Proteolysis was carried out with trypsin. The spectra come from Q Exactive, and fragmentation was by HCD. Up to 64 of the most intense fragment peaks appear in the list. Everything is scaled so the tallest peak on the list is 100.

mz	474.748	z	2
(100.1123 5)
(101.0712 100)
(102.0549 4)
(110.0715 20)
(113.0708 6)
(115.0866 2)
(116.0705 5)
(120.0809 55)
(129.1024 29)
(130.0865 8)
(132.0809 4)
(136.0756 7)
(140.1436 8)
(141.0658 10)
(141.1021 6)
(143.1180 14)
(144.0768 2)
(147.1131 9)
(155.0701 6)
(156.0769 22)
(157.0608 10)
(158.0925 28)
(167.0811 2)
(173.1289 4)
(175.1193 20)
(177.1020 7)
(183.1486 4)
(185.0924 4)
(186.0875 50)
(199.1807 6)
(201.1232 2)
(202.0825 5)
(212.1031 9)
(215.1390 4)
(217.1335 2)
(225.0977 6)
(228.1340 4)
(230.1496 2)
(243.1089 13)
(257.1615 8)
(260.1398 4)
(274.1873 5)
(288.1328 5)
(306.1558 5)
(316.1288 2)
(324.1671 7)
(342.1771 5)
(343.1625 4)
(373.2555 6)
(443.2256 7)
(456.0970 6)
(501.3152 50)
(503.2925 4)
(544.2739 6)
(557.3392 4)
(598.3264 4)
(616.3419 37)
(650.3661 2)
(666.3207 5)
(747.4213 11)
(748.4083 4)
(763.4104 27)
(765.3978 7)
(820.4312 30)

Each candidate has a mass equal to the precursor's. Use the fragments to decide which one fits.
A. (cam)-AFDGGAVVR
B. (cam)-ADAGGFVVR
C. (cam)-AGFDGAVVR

Best fit: C

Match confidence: fairly confident
Labelled peaks: 175.1193 [y1]; 274.1873 [y2]; 373.2555 [y3]; 501.3152 [y5]; 616.3419 [y6]; 763.4104 [y7]; 820.4312 [y8]; 186.0875 [b2]; 257.1615 [y2-NH3]; 598.3264 [y6-H2O]; 101.0712 [a1]; 158.0925 [a2]; 228.1340 [int GAV]; 343.1625 [int DGAV]; 120.0809 [immonium F]